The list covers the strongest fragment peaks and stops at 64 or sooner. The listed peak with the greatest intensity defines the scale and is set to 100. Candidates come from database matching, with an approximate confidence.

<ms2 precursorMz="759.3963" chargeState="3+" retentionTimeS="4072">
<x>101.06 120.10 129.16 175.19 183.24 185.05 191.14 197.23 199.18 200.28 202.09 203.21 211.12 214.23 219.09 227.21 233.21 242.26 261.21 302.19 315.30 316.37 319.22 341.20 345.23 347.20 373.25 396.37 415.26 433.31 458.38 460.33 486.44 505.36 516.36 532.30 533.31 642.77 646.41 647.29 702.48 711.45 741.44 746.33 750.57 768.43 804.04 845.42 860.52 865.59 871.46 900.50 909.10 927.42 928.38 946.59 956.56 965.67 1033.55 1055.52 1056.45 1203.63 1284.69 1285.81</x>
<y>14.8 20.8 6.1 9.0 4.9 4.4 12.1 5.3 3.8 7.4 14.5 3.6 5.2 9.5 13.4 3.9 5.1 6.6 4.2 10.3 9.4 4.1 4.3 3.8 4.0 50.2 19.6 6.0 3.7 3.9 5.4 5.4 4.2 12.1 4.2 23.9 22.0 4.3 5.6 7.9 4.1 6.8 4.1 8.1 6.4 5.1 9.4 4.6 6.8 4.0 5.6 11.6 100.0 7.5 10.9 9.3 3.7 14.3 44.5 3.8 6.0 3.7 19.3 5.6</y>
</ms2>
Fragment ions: [(120.10, "imm F"), (175.19, "y1"), (191.14, "a2"), (202.09, "b2-NH3"), (219.09, "b2"), (319.22, "a3"), (347.20, "b3"), (460.33, "b4"), (532.30, "y5"), (642.77, "y12 2+"), (647.29, "y6"), (702.48, "y13-H2O 2+"), (711.45, "y13 2+"), (741.44, "b7"), (746.33, "y7"), (768.43, "y14 2+"), (804.04, "y15 2+"), (845.42, "y8"), (860.52, "y16 2+"), (909.10, "y17 2+"), (928.38, "y9-H2O"), (946.59, "y9"), (956.56, "y18-H2O 2+"), (965.67, "y18 2+"), (1284.69, "y12"), (1285.81, "y12 isotope")]
Likeliest peptide: FAQLPLANHPQITVVDGGNER [high, 99%]
Modifications: none
Precursor mass error: -1.7 ppm
Share of listed intensity explained: 56%
Residues whose order the peaks leave open: F1-A2, P10-I12, G17-E20

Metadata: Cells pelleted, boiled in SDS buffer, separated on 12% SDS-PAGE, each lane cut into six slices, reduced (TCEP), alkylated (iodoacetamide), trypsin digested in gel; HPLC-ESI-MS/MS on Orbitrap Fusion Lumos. Recorded for this sample: organism: Salmonella enterica serovar Typhimurium; material: cells; medium: M9CA medium with glucose. Peptides were generated by digestion with trypsin. Instrument: Orbitrap Fusion Lumos. Fragments were measured at unit resolution, so match them within 0.5 m/z.